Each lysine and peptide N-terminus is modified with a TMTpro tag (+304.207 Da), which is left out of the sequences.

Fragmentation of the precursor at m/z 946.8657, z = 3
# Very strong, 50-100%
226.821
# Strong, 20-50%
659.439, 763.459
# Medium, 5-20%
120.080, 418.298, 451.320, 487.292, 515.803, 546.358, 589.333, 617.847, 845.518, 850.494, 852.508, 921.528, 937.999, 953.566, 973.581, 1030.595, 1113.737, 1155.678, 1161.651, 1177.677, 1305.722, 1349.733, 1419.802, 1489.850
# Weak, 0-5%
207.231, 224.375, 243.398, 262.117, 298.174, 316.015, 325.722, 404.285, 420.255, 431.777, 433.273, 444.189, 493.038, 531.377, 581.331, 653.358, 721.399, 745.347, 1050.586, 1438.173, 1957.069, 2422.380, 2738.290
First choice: QLIWQGFGALAPSLMASPSQK [firm]
Modifications: only the fixed ones
Error: -0.2 ppm
Intensity explained: 47%
Bond coverage: 13 of 20
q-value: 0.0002
Observed mass: 2837.575 Da
Order taken from the database: G8-A9, L10-A11, P12-M15, P18-Q20
Labelled peaks: 120.08 is imm F, 262.12 is internal GFG, 298.17 is internal PSL, 433.27 is b1, 451.32 is y1, 546.36 is b2, 617.85 is y9-H2O++, 659.44 is b3, 763.46 is y4, 845.52 is b4, 850.49 is y5, 921.53 is y6, 973.58 is b5, 1030.60 is b6, 1177.68 is b7, 1305.72 is b9, 1349.73 is y10, 1419.80 is parent++, 1489.85 is b11

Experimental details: Cleavage enzyme: trypsin. Measurements were performed with Orbitrap Fusion Lumos as the instrument.